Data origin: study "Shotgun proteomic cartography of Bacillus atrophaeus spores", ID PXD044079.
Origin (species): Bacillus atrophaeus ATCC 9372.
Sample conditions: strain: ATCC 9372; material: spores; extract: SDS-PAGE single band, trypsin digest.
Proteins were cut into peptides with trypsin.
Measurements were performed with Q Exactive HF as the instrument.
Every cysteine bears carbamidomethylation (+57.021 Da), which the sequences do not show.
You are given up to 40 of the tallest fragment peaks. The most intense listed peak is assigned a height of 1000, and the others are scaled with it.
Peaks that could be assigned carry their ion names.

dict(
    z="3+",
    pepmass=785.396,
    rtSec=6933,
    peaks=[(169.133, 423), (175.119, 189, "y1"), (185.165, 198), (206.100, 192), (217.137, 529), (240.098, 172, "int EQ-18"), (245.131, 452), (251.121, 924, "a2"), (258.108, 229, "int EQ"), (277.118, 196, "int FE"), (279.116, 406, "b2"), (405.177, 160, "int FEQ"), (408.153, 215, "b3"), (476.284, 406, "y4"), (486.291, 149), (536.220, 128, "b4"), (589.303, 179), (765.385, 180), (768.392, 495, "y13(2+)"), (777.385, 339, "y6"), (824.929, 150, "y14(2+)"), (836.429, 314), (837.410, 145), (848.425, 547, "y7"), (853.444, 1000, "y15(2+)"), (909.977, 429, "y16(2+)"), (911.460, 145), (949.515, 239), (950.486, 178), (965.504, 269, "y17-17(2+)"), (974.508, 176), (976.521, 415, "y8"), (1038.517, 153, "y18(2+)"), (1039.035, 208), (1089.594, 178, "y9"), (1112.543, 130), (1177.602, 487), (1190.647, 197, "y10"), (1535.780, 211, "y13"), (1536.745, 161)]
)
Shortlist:
#1 MFEQLGITDETLKAWDSITR, very high
Modifications: none
Molecular formula: C104H164N26O34S
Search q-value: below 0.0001
Source protein: Methionine--tRNA ligase (metG, A0ABM5M3D2)
Residues: 485-504
Protein's organism: Bacillus atrophaeus
Measured neutral mass: 2353.166 Da
Residues whose order the peaks leave open: M1-F2, T8-E10, W15-D16, S17-T19
Apparently also in the isolation window: IMFPMIATVNEFR [z=2] - b2 245.13, y6 765.39, y7 836.43, y8 949.52, y10 1177.60